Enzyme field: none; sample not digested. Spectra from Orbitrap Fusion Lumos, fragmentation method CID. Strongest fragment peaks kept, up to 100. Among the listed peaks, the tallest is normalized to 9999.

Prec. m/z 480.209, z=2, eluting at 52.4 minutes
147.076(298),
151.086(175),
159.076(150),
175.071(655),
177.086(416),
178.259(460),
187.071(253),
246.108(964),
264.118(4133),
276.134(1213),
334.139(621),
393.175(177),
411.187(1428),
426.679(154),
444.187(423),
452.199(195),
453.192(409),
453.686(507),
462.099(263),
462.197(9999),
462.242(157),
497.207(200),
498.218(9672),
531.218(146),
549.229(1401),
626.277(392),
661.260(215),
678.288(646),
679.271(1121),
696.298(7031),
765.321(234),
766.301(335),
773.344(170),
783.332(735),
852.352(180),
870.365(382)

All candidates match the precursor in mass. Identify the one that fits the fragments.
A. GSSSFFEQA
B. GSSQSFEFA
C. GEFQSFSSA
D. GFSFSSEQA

C, GEFQSFSSA. Count of matched b and y ions: 1 for A, 1 for B, 13 for C and 1 for D.

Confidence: near certain, 99%
Explained peaks: 147.076: int(SS-CO), 159.076: a(2)+, 175.071: int(SS), 177.086: y(2)+, 187.071: b(2)+, 246.108: y(3)-H2O+, 264.118: y(3)+, 276.134: int(FQ), 334.139: b(3)+, 393.175: y(4)-H2O+, 411.187: y(4)+, 444.187: b(4)-H2O+, 462.197: b(4)+, 498.218: y(5)+, 531.218: b(5)-H2O+, 549.229: b(5)+, 626.277: y(6)+, 678.288: b(6)-H2O+, 679.271: b(6)-NH3+, 696.298: b(6)+, 765.321: b(7)-H2O+, 766.301: b(7)-NH3+, 773.344: y(7)+, 783.332: b(7)+, 852.352: b(8)-H2O+, 870.365: b(8)+